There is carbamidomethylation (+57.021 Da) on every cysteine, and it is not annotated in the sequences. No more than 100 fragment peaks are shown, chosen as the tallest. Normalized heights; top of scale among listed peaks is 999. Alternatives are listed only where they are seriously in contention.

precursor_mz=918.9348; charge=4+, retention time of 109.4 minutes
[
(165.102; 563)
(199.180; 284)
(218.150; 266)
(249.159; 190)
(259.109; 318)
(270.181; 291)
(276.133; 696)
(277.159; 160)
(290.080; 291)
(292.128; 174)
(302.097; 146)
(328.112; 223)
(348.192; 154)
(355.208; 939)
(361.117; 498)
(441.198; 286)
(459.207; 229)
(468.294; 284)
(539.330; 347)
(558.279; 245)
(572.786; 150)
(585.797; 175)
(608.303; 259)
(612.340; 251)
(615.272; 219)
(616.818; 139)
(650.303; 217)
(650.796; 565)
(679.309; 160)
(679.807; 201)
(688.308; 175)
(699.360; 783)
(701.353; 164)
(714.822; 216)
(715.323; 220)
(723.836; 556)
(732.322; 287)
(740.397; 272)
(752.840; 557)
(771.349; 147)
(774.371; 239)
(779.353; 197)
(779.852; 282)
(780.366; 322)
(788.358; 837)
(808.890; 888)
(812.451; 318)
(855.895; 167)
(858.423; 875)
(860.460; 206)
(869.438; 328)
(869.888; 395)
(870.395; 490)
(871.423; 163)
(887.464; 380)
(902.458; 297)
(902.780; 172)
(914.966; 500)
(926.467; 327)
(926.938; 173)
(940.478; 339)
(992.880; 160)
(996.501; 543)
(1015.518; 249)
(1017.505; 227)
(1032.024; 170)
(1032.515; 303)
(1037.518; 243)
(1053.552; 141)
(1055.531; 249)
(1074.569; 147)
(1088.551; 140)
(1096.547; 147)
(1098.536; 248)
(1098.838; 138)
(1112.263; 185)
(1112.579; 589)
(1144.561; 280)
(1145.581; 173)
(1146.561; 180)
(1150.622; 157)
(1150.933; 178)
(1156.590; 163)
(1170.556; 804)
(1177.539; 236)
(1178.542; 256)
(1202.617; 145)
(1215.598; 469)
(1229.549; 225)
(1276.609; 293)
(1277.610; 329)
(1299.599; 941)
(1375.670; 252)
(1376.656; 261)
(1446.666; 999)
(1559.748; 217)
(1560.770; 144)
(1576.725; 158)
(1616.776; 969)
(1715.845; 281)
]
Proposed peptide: (ac)-FQSSAVMALQEACESYLVGLFEDTNLCVIHAK, weak
Marked peaks: y3 355.208 | y17 2+ 996.501 | y4 468.294 | y15 1715.845 | y2 218.150 | y27 3+ 1037.518 | y10 2+ 585.797

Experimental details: The analysed material came from Homo sapiens. Experimental condition: strain: NB4; material: cells; medium: RPMI-1640; method: label-free nanoLC-MS/MS, Q Exactive, Top10 HCD. The protease here was trypsin. The experiment used HCD for fragmentation.